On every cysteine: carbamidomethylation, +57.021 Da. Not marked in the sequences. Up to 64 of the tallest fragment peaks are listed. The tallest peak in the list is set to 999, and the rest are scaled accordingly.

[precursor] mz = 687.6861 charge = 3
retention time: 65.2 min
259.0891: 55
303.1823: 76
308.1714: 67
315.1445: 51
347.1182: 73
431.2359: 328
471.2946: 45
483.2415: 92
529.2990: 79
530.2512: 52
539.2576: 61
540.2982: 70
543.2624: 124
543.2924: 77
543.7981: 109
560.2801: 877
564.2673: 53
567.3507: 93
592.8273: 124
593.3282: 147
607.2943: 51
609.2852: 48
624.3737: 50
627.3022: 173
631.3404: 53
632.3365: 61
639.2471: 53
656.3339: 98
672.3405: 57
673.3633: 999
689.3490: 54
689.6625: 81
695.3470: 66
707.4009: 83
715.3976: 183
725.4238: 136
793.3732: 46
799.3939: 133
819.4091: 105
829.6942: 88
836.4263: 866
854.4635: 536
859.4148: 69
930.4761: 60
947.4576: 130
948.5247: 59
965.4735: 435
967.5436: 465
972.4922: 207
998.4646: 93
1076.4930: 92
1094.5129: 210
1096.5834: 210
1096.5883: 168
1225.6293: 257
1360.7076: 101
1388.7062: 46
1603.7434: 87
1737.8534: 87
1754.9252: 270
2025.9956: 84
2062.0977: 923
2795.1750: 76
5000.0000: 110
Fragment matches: y2 +QR = 303.1823 | y3 +Q = 431.2359 | y4 +E = 560.2801 | y5 +L = 673.3633 | y6 +Y = 836.4263 | y7 +E = 965.4735 | y7++ = 483.2415 | y8 +E = 1094.5129 | b5 = 567.3507 | b6 +G = 624.3737 | b7 +T = 725.4238 | b8 +E = 854.4635 | b9 +L = 967.5436 | b10 +E = 1096.5883 | b11 +E = 1225.6293 | b12 +Y = 1388.7062 | y5-NH3 = 656.3339 | y6-NH3 = 819.4091 | y7-H2O = 947.4576 | y8-H2O = 1076.4930 | b7-H2O = 707.4009 | a12 = 1360.7076 | internal PLEGTE = 627.3022
Possible peptides: {"KVPLEGTELEEYLEQQR": "99%"}
Mods: none
Theoretical neutral mass: 2060.0426 Da
Error: -3.0 ppm
Intensity explained: 59%
Bonds covered: 11 of 16
Precursor neutral mass: 2060.036 Da
Order taken from the database: K1-E5, Q16-R17

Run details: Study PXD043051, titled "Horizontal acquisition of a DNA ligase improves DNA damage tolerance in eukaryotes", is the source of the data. Source species: Adineta vaga. Sample details: material: whole animal soluble protein extract. Digestion enzyme: trypsin. The peptides were measured on timsTOF Pro.